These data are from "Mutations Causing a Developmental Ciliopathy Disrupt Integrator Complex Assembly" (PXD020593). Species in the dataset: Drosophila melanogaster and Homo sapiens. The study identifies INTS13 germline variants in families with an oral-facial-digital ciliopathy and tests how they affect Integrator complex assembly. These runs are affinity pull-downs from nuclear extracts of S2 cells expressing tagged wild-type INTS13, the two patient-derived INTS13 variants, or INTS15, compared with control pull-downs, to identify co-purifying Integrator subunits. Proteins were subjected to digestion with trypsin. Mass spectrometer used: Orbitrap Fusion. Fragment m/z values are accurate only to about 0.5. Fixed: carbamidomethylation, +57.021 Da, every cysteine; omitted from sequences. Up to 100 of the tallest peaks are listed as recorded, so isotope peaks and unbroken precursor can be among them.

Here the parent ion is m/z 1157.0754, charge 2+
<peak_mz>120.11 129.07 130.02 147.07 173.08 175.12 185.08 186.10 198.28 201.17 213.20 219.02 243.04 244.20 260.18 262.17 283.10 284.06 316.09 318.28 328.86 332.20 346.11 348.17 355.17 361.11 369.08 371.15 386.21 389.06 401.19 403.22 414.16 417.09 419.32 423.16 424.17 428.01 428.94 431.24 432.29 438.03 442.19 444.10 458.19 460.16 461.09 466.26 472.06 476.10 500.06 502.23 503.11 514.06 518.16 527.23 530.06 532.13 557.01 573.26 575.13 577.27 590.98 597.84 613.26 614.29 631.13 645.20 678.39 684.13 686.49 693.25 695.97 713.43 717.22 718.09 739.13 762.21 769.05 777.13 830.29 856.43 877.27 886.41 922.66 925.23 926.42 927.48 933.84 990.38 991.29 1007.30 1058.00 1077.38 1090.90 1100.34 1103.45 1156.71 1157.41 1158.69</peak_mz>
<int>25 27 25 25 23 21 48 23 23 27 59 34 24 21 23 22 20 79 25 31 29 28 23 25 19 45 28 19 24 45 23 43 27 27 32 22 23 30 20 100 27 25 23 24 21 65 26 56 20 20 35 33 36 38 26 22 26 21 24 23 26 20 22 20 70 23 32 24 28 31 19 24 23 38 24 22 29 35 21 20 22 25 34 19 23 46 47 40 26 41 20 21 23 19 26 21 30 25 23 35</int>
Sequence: VIAFVTVQTDDAQYCVNELK (secure)
Modified residues: only the fixed ones
Formula: C102H161N25O34S
Precursor error: +0.2 ppm
Intensity explained: 24%
Cleavages seen: 10 of 19
Protein match: Probable RNA-binding protein CG14230 (CG14230, Q9VWD4)
Location: 46-65
Explained peaks: 431.24 b4, 284.06 b3, 613.26 b6-H2O, 185.08 a2, 925.23 y7, 389.06 y3, 503.11 y4, 762.21 y6, 502.23 a5, 631.13 b6, 432.29 b4 13C, 530.06 b5, 147.07 y1, 243.04 y2-NH3, 260.18 y2, 614.29 b6-H2O 13C, 830.29 a8